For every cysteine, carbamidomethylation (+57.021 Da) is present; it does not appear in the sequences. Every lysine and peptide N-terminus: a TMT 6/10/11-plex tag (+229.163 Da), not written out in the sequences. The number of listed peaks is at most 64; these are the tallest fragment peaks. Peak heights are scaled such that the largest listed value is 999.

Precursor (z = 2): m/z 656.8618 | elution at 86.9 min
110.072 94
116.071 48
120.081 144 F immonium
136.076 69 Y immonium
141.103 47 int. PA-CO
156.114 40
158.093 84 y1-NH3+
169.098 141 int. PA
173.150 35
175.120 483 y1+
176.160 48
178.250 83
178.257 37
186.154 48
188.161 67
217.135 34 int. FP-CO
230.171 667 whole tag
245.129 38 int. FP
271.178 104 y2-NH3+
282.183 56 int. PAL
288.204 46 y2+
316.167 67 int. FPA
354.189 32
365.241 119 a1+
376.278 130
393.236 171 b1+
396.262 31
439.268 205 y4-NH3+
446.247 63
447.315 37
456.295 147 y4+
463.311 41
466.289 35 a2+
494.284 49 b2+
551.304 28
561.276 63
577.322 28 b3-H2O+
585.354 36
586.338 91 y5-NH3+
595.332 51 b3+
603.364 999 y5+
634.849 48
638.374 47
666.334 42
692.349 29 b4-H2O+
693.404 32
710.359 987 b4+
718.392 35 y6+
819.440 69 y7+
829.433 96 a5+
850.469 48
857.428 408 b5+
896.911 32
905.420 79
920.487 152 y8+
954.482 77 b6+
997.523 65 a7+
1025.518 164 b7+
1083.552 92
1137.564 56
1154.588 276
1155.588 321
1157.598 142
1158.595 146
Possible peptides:
- YTTDFPALR (0.99)
Elemental formula: C58[13C]4H94N13[15N]O17
Theoretical neutral mass: 1311.7026 Da
Mass error: +4.9 ppm
Intensity explained: 72%
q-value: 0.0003
From protein: Haloacid dehalogenase domain protein hydrolase (Dhaf_3082, B8G044)
Position in protein: 90-98
Taxon: Desulfitobacterium hafniense
Termini: one end was not made by the enzyme

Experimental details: Organism(s): Desulfitobacterium hafniense DCB-2. Sample conditions: strain: DCB-2; material: cells; extract: OFF-Gel peptide fraction; fraction: 05. Proteins were subjected to digestion with trypsin. Acquisition: HCD on Orbitrap Fusion Lumos.